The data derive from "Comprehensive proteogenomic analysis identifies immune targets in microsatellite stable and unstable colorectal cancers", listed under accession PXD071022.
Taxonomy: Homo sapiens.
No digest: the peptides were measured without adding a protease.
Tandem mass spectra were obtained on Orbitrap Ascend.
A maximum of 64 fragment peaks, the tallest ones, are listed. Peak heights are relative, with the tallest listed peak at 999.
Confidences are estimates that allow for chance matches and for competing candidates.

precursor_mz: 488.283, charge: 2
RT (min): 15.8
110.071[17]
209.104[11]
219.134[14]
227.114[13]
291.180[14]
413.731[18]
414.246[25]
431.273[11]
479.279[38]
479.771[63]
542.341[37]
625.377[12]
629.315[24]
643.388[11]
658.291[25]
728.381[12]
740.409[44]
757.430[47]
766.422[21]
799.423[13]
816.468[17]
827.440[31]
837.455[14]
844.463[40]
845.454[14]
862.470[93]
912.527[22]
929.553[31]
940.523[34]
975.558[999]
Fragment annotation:
* 975.558 = precursor+
* 479.771 = precursor-NH3++
* 757.430 = b7+
* 740.409 = b7-NH3+
* 844.463 = b8+
* 479.279 = precursor-H2O++
* 542.341 = b5+
* 827.440 = b8-NH3+
* 414.246 = b4+
* 413.731 = b8-H2O++
* 816.468 = a8+
* 219.134 = y2+
* 227.114 = b2-NH3+
* 625.377 = b6-H2O+
* 643.388 = b6+
Proposed peptide: SRVAKTNSL (prob. 0.99)
PTMs: none
Calculated mass: 974.5509 Da
Share of listed intensity explained: 80%
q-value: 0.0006
Source protein: Borealin (CDCA8, Q53HL2)
Location: 8-16
Organism: Homo sapiens
Order not shown by the fragments: S1-A4